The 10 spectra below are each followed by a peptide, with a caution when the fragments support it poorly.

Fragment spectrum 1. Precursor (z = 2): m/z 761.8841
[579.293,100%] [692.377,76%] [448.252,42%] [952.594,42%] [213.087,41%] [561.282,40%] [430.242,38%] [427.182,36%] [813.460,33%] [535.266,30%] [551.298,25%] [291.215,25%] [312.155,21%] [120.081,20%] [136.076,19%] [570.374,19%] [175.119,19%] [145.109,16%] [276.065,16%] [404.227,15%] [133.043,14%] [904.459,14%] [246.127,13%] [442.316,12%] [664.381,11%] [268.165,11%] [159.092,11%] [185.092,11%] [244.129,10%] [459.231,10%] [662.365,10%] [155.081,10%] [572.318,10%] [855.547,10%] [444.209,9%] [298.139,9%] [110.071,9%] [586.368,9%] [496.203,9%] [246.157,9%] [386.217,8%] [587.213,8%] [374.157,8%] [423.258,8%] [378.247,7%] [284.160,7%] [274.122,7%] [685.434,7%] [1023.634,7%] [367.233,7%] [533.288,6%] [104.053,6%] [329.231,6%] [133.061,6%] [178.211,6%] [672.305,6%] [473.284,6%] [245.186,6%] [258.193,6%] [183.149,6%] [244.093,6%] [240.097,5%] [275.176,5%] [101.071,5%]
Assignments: none
Proposed peptide: no confident match

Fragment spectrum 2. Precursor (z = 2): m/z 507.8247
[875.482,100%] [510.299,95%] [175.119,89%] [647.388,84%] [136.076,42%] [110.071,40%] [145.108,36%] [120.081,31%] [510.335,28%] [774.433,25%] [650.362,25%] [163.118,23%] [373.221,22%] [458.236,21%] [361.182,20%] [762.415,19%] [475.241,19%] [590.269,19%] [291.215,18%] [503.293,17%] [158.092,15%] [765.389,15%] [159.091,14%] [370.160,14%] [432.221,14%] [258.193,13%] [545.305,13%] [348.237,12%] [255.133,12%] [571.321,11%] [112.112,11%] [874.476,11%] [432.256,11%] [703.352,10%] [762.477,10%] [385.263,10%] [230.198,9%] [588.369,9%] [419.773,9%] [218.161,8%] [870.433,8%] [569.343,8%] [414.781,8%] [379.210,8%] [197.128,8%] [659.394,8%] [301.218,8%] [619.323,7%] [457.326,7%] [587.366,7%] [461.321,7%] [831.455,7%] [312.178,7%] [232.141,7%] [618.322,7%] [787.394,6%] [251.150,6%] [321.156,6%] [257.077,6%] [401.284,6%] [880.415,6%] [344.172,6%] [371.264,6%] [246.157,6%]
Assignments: 145.11 whole tag; 158.09 y1-NH3; 175.12 y1; 230.20 a1; 232.14 y2; 258.19 b1; 361.18 y3; 432.22 y4; 545.31 y5
Proposed peptide: [iTRAQ4plex]-IVLLAEGR
ID confidence: highly likely, 85%
Runners-up: something else - less likely, 15%
Precursor error: -0.7 ppm | Intensity explained: 18% | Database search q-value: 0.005 | Order taken from the database: V2-L3

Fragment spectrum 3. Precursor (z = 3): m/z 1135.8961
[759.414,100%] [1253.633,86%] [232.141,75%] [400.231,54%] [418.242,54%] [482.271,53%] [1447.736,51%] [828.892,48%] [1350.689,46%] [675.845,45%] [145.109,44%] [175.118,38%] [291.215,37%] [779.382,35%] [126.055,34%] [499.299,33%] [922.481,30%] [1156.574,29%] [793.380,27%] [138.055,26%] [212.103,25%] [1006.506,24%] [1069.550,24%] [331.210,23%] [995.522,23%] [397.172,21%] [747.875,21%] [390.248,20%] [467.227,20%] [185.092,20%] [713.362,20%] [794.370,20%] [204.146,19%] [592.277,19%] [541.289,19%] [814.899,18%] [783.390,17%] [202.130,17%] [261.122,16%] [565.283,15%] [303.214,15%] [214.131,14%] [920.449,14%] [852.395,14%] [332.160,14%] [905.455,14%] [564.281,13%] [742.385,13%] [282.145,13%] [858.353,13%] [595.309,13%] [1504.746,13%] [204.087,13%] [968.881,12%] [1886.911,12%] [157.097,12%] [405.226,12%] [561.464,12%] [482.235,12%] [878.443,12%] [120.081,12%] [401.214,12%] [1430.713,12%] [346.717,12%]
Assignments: none
Proposed peptide: unassigned

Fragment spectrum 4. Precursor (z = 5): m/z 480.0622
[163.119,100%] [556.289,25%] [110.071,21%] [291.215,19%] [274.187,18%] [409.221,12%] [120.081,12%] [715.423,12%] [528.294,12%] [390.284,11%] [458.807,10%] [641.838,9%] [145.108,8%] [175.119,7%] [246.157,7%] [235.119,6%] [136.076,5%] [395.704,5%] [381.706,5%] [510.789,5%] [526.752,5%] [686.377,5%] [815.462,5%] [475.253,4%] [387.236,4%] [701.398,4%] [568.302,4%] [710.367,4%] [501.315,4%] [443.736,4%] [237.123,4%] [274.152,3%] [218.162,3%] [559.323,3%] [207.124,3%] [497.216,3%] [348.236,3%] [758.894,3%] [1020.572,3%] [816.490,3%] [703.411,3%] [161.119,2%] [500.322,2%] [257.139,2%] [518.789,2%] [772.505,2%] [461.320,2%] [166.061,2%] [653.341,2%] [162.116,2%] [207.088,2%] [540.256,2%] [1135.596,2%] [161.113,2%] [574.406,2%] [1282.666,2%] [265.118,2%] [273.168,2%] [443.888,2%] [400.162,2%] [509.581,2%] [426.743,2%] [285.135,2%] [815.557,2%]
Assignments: none
Proposed peptide: none found

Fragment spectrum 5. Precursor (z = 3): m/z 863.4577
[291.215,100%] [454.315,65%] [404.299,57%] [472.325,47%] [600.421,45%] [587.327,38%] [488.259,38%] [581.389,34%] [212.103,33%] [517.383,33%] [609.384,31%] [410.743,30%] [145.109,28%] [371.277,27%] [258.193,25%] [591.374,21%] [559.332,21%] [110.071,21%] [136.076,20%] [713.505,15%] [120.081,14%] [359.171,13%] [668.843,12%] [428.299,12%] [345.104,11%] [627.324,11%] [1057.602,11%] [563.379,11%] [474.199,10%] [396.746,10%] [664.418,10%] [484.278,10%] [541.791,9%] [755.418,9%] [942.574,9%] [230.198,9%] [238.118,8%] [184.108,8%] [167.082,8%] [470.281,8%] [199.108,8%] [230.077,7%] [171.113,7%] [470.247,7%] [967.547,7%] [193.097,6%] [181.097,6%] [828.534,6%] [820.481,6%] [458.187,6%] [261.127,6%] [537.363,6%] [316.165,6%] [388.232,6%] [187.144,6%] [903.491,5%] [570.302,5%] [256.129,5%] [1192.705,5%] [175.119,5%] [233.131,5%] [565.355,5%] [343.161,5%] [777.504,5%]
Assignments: none
Proposed peptide: unassigned

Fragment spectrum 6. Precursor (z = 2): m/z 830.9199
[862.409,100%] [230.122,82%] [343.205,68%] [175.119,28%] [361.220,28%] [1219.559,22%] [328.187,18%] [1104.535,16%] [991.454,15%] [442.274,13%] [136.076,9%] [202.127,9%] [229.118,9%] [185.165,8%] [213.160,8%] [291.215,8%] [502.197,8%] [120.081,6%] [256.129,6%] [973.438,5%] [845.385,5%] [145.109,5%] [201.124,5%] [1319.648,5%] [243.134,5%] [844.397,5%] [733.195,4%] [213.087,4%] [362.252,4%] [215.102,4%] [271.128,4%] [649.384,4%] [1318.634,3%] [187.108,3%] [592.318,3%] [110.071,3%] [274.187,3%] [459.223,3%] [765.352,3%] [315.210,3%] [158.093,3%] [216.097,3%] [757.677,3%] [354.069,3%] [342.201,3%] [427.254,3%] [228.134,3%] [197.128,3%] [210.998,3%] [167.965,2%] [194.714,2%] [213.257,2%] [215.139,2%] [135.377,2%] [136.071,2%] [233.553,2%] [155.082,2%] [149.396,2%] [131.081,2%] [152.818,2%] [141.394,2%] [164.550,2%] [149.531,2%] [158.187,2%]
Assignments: none
Proposed peptide: unknown

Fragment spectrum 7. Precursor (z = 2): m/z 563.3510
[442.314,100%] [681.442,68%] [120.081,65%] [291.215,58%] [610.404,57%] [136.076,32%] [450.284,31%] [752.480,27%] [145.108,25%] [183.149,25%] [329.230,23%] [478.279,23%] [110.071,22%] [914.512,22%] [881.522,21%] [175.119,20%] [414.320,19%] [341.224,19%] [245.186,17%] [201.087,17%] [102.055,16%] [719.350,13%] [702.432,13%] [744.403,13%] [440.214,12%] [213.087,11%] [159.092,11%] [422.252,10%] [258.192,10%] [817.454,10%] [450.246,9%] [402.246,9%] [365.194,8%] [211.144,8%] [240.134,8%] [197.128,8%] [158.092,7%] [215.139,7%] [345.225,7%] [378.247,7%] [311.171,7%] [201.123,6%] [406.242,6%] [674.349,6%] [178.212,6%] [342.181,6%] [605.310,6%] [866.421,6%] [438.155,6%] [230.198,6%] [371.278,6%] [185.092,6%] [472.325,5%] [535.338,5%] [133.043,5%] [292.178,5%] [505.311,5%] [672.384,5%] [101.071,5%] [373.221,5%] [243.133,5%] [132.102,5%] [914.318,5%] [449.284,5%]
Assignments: none
Proposed peptide: unknown

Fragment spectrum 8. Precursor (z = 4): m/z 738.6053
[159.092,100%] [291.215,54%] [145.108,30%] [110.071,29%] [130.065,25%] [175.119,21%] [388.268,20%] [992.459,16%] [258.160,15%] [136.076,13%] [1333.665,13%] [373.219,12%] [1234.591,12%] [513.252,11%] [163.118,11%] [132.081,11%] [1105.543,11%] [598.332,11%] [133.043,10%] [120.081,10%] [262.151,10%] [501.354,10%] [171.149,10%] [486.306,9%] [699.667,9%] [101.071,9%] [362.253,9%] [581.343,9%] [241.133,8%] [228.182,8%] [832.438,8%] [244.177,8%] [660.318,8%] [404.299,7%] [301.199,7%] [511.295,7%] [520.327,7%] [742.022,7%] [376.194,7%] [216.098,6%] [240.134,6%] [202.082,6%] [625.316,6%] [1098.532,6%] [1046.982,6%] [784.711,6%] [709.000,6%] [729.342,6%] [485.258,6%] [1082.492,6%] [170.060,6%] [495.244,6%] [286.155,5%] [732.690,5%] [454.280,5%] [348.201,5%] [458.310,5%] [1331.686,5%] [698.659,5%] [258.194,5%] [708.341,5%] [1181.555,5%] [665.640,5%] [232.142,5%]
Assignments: none
Proposed peptide: not identified

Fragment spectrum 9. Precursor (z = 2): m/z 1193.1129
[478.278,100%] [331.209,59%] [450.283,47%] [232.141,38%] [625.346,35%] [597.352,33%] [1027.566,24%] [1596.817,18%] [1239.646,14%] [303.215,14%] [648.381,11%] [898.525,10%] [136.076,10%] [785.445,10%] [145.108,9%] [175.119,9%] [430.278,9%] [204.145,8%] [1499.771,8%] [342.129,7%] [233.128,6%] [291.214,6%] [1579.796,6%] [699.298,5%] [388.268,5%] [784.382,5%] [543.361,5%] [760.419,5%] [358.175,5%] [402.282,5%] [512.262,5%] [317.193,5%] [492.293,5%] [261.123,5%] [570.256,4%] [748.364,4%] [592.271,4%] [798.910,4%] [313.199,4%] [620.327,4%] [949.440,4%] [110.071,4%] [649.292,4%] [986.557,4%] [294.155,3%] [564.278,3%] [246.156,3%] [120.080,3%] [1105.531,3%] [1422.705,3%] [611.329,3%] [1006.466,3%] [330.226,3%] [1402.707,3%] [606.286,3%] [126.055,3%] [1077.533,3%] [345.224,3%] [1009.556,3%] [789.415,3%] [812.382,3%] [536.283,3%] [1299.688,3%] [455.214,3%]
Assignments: none
Proposed peptide: not identified

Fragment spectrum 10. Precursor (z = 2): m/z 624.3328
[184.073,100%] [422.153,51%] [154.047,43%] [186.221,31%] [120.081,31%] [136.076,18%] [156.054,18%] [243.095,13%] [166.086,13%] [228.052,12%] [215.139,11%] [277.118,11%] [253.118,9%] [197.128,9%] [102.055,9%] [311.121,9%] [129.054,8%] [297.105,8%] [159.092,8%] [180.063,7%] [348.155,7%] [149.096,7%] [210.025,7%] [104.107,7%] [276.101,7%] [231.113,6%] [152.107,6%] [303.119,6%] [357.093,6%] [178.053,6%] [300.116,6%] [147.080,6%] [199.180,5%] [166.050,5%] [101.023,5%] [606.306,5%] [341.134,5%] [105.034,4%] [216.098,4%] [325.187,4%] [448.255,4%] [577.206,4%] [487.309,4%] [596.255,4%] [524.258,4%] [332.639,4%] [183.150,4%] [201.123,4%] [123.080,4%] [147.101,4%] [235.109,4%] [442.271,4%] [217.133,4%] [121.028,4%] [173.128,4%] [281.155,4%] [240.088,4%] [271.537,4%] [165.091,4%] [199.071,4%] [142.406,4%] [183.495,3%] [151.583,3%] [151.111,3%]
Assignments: none
Proposed peptide: no peptide assigned

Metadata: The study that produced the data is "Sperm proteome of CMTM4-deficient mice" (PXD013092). Sample: Mus musculus. Protease used: trypsin. Instrument for these spectra: Q Exactive.